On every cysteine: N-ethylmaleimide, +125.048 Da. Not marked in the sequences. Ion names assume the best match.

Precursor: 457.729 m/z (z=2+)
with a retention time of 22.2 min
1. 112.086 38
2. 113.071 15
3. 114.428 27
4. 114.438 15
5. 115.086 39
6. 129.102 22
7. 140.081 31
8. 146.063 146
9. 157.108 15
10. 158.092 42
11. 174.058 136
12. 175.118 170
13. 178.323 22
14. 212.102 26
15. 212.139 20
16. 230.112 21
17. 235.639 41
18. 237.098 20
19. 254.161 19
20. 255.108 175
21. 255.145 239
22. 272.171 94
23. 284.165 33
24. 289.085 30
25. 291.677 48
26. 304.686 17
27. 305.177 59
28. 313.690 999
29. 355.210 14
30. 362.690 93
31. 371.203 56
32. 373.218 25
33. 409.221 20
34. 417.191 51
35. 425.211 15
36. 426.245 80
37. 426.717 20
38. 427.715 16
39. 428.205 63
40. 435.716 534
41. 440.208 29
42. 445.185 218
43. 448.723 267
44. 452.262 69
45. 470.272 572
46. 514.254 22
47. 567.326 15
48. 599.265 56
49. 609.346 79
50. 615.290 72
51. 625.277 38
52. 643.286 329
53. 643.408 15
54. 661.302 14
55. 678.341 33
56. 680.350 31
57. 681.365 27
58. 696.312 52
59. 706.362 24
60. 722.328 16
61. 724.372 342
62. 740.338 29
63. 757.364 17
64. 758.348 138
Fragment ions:
y(5)++: 313.690
y(4): 470.272
y(6)-NH3: 724.372
b(5): 643.286
precursor-H2O++: 448.723
y(2)-NH3: 255.145
b(3): 445.185
y(1): 175.118
a(1): 146.063
b(1): 174.058
y(2): 272.171
y(6)-NH3++: 362.690
y(5)-NH3: 609.346
a(5): 615.290
y(4)-H2O: 452.262
y(5)-NH3++: 305.177
y(6)++: 371.203
a(3): 417.191
y(1)-NH3: 158.092
y(4)++: 235.639
b(5)-H2O: 625.277
imm(R-NH3): 112.086
b(2): 289.085
b(6): 740.338
y(3): 373.218
y(2)-H2O: 254.161
y(5)-H2O++: 304.686
b(6)-H2O: 722.328
y(1)-H2O: 157.108
y(3)-H2O: 355.210
Candidate: (ac)-MDRPTPR, very high
PTMs: acetylation on the N-terminus
Formula: C37H63N13O12S
Share of listed intensity explained: 71%
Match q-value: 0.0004
Protein's organism: Rhodotorula toruloides
Residues whose order the peaks leave open: none

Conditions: The study covers Yarrowia lipolytica and Rhodotorula toruloides. Recorded for this sample: strain: IFO0880; material: cells; method: label-free data-dependent acquisition, Orbitrap Fusion Lumos. Protease used: trypsin. Fragmentation technique: HCD.